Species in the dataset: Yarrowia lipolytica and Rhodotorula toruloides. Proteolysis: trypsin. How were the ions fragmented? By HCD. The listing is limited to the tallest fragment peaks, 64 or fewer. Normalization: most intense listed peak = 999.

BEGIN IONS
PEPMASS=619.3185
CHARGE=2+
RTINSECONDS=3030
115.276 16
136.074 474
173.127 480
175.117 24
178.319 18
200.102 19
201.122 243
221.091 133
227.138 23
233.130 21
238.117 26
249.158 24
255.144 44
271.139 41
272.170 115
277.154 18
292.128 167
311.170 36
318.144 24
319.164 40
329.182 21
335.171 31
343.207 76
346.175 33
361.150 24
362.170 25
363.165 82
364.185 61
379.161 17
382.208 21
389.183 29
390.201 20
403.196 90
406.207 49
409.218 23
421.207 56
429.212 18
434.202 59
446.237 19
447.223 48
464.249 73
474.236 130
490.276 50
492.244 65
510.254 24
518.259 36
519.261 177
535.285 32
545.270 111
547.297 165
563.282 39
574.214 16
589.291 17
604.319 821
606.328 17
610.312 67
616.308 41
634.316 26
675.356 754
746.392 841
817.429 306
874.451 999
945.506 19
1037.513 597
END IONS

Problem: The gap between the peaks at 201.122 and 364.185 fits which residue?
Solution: For a gap of 163.063, the match is tyrosine (Y), with residue mass 163.063.

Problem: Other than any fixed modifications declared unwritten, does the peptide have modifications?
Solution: None to report.

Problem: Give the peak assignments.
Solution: 175.117 = y1 +R, 272.170 = y2 +P, 343.207 = y3 +A, 490.276 = y4 +F, 547.297 = y5 +G, 604.319 = y6 +G, 675.356 = y7 +A, 746.392 = y8 +A, 817.429 = y9 +A, 409.218 = y9++, 874.451 = y10 +G, 1037.513 = y11 +Y, 519.261 = y11++, 201.122 = b2 +SL, 364.185 = b3 +Y, 421.207 = b4 +G, 492.244 = b5 +A, 563.282 = b6 +A, 634.316 = b7 +A, 255.144 = y2-NH3, 429.212 = y10-NH3++, 346.175 = b3-H2O, 403.196 = b4-H2O, 474.236 = b5-H2O, 545.270 = b6-H2O, 616.308 = b7-H2O, 173.127 = a2, 464.249 = a5, 535.285 = a6, 610.312 = precursor-H2O++, 200.102 = internal-GAA, 221.091 = internal-YG, 249.158 = internal-LY-CO, 271.139 = internal-GAAA, 277.154 = internal-LY, 292.128 = internal-YGA, 363.165 = internal-YGAA, 136.074 = imm Y

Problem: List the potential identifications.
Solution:
1. SLYGAAAGGFAPR (99%)

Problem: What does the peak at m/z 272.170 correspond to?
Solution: That peak, m/z 272.170, is y2: the last 2 residues (PR), charge 1+.